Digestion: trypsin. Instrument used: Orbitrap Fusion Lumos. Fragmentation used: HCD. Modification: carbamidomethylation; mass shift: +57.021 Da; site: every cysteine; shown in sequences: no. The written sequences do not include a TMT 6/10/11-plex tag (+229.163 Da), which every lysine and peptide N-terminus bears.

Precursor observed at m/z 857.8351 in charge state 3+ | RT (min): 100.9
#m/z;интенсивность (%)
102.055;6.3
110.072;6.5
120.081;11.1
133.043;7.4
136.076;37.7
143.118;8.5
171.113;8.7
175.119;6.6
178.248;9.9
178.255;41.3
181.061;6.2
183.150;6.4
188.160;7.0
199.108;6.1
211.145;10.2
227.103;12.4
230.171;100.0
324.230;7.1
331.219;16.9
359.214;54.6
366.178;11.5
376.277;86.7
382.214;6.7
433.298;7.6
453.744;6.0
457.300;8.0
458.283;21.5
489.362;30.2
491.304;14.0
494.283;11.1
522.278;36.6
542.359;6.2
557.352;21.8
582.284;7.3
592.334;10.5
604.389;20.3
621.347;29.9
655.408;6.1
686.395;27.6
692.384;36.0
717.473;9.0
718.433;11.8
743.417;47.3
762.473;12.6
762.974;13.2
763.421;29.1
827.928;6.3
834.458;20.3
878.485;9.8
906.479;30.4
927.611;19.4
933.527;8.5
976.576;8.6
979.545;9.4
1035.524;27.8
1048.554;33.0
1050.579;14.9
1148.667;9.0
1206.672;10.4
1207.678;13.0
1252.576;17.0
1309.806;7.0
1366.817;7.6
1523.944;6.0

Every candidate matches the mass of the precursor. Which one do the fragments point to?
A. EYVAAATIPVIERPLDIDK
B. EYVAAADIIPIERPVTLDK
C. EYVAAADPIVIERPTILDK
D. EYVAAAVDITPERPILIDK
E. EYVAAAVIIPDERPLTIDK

Select D (EYVAAAVDITPERPILIDK). Looking at matched b and y ions, we get 9 for A, 9 for B, 11 for C, 18 for D and 11 for E.

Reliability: confident
Fragment annotation: E immonium at 102.06, Y immonium at 136.08, int(VA-CO) at 143.12, int(VA) at 171.11, int(PI-CO) at 183.15, int(TP) at 199.11, int(PI) at 211.15, int(PE) at 227.10, whole tag at 230.17, int(PIL) at 324.23, a1 at 331.22, b1 at 359.21, y1 at 376.28, y2 at 491.30, a2 at 494.28, b2 at 522.28, y7²⁺ at 542.36, y3 at 604.39, b3 at 621.35, y9²⁺ at 655.41, b4 at 692.38, y4 at 717.47, y11²⁺ at 762.47, y11²⁺ 13C at 762.97, b5 at 763.42, b6 at 834.46, y6 at 927.61, b7 at 933.53, b8 at 1048.55, y9 at 1309.81, y11 at 1523.94
Probable co-eluting peptide: EVVEGYECGIGVANFNDIK, 3+, precursor 857.78. Ions: b2 at 458.28, y2 at 489.36, b3 at 557.35, b4 at 686.40, y4 at 718.43, b5 at 743.42, b6 at 906.48, y6 at 979.55, b7 at 1035.52, y7 at 1050.58, y9 at 1206.67, b9 at 1252.58